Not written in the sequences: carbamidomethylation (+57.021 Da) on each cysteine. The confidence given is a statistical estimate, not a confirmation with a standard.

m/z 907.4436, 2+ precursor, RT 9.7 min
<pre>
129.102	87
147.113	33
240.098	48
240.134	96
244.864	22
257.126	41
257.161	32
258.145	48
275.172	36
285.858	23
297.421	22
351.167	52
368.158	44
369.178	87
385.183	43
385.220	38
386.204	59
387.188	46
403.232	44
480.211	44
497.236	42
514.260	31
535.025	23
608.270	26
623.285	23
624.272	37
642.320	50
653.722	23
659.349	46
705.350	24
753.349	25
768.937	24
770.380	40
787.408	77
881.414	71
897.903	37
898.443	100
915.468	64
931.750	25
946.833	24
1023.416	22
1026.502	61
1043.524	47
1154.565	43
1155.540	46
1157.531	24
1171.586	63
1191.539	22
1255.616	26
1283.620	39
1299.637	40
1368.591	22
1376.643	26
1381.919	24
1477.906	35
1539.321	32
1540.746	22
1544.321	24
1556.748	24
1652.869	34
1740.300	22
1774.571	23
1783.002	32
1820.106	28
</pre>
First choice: EKEQQQQQQQQQQK - 0.99
Mods: none; Intensity explained: 62%; Organism: Homo sapiens; Order taken from the database: E1-K2
Ion assignments:
- 129.102: y1-H2O
- 147.113: y1
- 240.134: b2-H2O
- 257.126: internal QQ
- 257.161: y2-H2O
- 258.145: b2
- 275.172: y2
- 369.178: b3-H2O
- 385.183: internal QQQ
- 385.220: y3-H2O
- 386.204: y3-NH3
- 387.188: b3
- 403.232: y3
- 497.236: b4-H2O
- 514.260: y4-NH3
- 642.320: y5-NH3
- 659.349: y5
- 753.349: b6-H2O
- 770.380: y6-NH3
- 787.408: y6
- 881.414: b7-H2O
- 898.443: precursor-H2O++
- 915.468: y7
- 1026.502: y8-NH3
- 1043.524: y8
- 1154.565: y9-NH3
- 1155.540: b9
- 1171.586: y9
- 1299.637: y10
- 1556.748: y12

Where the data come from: Sample from Homo sapiens. Experimental condition: clinical group: histologically normal; time: adult; material: ovary; extract: SDS-PAGE gel protein fractionation; method: gel fractionation, LTQ Orbitrap Elite; fraction: 08. Proteolysis: trypsin. Fragmentation used: HCD.